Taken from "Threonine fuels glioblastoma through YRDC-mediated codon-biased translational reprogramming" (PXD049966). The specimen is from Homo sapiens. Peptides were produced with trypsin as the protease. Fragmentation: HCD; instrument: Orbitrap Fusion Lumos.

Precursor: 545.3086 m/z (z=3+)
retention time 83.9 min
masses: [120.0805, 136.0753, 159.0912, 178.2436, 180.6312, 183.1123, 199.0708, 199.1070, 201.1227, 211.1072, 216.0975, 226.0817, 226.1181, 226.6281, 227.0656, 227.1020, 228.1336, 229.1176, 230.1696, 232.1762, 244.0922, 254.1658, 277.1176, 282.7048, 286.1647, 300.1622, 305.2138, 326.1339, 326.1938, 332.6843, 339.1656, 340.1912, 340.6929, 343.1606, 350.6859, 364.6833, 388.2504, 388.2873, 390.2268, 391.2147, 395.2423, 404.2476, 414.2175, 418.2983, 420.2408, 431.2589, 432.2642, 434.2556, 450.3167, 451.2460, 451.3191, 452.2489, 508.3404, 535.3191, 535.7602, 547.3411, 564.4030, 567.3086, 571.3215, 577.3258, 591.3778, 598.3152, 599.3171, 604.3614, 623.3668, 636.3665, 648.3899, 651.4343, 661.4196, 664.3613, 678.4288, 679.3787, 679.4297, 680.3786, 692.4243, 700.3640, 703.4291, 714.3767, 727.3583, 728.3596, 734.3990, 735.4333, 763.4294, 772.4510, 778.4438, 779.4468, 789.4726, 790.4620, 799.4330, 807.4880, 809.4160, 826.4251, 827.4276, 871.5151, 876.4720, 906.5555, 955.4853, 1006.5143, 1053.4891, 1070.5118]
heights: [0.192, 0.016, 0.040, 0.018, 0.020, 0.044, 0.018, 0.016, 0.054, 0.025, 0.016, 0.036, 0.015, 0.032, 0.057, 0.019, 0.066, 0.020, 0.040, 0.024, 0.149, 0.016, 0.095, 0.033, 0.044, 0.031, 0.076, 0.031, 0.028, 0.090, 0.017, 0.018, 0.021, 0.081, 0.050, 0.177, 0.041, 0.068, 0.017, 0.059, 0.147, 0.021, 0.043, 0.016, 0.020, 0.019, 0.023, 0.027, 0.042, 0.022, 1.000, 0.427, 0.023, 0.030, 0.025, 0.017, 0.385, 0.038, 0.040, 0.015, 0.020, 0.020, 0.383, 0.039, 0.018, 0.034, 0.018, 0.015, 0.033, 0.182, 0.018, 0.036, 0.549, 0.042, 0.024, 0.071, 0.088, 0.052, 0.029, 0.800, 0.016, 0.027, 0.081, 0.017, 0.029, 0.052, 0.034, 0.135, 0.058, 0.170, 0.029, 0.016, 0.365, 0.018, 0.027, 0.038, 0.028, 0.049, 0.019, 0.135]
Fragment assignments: immonium F 120.0805; int EV-CO 201.1227; int EV-H2O 211.1072; int QD-CO 216.0975; int VQ 228.1336; int EV 229.1176; int QD 244.0922; int FE 277.1176; y2++ 282.7048; tag ion 305.2138; int VQD 343.1606; y4-H2O++ 395.2423; y4++ 404.2476; y1+ 451.3191; b1+ 452.2489; b2-CH4SO+ 535.3191; y2+ 564.4030; a2+ 571.3215; b2+ 599.3171; y3-H2O+ 661.4196; b3-CH4SO+ 664.3613; y3+ 679.4297; a3+ 700.3640; b3+ 728.3596; b4-CH4SO+ 763.4294; y4-H2O+ 789.4726; y4-NH3+ 790.4620; a4+ 799.4330; y4+ 807.4880; b4-H2O+ 809.4160; b4+ 827.4276; y5+ 906.5555; b5+ 955.4853; b6-CH4SO+ 1006.5143; b6-NH3+ 1053.4891; b6+ 1070.5118
Proposed sequence: [TMTpro]-M[Oxidation]FEVQDLK[TMTpro]
Match probability: 99%
Formula: C61[13C]14H122N12[15N]4O21S
Calculated mass: 1632.9042 Da
Mass error: -0.2 ppm
Bond coverage: 7 of 7
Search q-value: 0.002
Source protein: Cytoplasmic dynein 1 heavy chain 1 (DYNC1H1, Q14204)
Position in protein: 2342-2349
Taxon: Homo sapiens
Measured neutral mass: 1632.904 Da
Peptide ends: one end was not made by the enzyme